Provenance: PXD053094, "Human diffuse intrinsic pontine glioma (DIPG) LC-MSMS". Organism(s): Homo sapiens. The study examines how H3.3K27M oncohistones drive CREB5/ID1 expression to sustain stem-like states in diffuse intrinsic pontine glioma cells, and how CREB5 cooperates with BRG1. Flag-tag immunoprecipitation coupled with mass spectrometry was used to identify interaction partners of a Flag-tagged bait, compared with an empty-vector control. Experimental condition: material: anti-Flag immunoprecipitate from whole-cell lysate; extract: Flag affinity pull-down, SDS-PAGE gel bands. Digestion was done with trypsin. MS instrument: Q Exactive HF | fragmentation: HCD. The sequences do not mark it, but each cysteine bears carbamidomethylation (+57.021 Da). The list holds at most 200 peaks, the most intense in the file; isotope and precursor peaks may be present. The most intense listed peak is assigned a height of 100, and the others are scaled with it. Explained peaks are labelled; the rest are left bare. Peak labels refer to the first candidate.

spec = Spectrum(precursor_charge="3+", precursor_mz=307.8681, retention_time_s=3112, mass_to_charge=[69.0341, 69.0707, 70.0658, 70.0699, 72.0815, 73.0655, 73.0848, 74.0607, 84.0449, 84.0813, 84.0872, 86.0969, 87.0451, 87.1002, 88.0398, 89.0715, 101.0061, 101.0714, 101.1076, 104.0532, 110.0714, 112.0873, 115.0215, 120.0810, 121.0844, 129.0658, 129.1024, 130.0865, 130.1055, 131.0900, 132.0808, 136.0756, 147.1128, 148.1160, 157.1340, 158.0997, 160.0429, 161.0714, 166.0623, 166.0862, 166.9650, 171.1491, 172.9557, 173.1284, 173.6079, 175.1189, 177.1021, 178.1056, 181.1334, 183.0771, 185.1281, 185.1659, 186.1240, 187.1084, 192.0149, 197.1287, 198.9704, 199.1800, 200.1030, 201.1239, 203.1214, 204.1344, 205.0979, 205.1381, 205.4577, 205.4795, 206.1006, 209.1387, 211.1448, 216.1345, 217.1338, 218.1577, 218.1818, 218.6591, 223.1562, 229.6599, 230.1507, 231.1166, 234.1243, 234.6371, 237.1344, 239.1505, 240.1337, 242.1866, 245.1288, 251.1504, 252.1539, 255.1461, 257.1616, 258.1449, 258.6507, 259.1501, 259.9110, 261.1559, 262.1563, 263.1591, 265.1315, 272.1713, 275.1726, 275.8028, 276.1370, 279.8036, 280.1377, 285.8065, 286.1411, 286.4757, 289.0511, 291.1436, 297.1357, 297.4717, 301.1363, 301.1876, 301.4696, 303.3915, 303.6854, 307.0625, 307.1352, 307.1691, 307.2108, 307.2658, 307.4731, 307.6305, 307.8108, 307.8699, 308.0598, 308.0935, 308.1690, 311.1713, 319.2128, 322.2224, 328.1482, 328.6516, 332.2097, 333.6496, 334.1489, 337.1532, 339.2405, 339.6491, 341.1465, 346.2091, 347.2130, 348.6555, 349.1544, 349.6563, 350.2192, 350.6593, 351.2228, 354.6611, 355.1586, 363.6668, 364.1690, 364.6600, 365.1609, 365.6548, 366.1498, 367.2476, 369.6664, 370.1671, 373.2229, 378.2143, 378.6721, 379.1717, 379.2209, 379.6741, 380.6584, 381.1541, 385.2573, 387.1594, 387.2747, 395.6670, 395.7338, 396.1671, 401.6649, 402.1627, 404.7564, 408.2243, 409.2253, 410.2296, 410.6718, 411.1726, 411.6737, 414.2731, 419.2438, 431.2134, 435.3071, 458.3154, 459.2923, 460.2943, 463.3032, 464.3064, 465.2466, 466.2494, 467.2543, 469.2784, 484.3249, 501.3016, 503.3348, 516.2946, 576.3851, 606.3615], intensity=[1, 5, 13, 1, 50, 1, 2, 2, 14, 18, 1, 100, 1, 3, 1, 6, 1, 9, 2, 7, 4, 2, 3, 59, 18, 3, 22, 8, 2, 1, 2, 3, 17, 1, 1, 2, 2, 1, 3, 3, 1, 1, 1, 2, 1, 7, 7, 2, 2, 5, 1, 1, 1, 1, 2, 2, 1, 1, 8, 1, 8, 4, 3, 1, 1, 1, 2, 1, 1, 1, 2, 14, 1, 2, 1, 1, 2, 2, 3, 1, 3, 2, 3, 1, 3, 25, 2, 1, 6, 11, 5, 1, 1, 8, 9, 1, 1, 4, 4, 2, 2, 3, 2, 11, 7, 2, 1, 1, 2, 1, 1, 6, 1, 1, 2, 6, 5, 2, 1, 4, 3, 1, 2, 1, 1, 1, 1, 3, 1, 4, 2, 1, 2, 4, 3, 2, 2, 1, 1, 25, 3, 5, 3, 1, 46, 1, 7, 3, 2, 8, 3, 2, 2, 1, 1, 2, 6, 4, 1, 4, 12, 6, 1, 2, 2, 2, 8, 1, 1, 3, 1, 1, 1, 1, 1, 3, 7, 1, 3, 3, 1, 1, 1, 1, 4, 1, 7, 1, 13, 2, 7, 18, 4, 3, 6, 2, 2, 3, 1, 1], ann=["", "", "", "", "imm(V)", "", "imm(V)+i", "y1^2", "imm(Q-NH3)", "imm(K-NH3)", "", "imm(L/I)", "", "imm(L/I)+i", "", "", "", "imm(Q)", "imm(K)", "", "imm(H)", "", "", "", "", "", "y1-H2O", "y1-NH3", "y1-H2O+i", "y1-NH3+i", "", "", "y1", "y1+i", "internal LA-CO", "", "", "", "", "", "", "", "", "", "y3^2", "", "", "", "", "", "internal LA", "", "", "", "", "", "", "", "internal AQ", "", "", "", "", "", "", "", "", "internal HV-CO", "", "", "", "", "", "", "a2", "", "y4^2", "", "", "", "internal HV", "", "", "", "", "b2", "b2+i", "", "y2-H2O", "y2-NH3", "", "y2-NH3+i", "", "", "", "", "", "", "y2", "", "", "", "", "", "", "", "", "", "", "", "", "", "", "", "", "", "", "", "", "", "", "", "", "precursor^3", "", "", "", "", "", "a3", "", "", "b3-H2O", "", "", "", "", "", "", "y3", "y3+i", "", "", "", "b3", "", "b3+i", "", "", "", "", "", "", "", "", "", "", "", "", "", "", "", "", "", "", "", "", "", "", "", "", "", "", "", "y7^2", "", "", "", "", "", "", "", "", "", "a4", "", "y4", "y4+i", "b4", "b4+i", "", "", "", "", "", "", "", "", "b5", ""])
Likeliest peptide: IHVILAQK
Posterior probability: 0.99
Modified residues: none
Chemical formula: C43H76N12O10
Precursor error: +1.9 ppm
Share of listed intensity explained: 46%
Source protein: Mini-chromosome maintenance complex-binding protein (MCMBP, Q9BTE3)
Measured neutral mass: 920.582 Da